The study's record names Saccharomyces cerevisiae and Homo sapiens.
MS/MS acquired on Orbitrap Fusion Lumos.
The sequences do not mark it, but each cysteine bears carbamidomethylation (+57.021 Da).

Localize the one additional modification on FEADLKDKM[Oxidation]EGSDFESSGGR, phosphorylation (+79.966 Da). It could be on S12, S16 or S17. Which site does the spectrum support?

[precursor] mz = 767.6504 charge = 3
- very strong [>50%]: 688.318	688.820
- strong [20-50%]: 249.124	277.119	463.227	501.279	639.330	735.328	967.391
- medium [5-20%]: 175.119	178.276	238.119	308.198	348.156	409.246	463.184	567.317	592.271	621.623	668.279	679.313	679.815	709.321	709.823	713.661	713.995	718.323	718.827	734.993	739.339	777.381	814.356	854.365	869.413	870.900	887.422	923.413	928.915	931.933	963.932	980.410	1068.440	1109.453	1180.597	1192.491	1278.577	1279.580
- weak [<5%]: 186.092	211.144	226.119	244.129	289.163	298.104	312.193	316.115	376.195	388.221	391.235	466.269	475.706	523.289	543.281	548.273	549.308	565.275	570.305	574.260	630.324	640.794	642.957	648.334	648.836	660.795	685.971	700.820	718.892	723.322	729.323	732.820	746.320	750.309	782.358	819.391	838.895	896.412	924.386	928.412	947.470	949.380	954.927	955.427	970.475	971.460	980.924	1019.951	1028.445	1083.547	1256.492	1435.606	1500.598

When tested against y5 at 463.227, y6 at 592.271 and y7 at 739.339, the placement at S12 holds and the placement at S16 does not. The modification must be on S12, not on S17, to fit y5 at 463.227, y6 at 592.271 and y7 at 739.339. The site is S12, that is, FEADLKDKM[Oxidation]EGS[Phospho]DFESSGGR.

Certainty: 99%
Fragment ions: 175.119 -> y1 | 249.124 -> a2 | 277.119 -> b2 | 289.163 -> y3 | 298.104 -> int(EAD-H2O) | 316.115 -> int(EAD) | 348.156 -> b3 | 376.195 -> y4 | 463.184 -> b4 | 463.227 -> y5 | 574.260 -> y6-H2O | 592.271 -> y6 | 640.794 -> b11²⁺ | 732.820 -> b13-H3PO4²⁺ | 734.993 -> parent-H3PO4³⁺ | 735.328 -> parent-H3PO4³⁺+i | 739.339 -> y7 | 746.320 -> parent-CH4SO³⁺ | 750.309 -> y14-H3PO4²⁺ | 814.356 -> y15-H3PO4²⁺ | 819.391 -> b7 | 854.365 -> y8 | 928.412 -> y17-H3PO4²⁺ | 928.915 -> y17-H3PO4²⁺+i | 963.932 -> y18-H3PO4²⁺ | 980.410 -> y10-H3PO4 | 1028.445 -> y19-H3PO4²⁺ | 1068.440 -> y19-H2O²⁺ | 1109.453 -> y11-H3PO4 | 1256.492 -> y12-H3PO4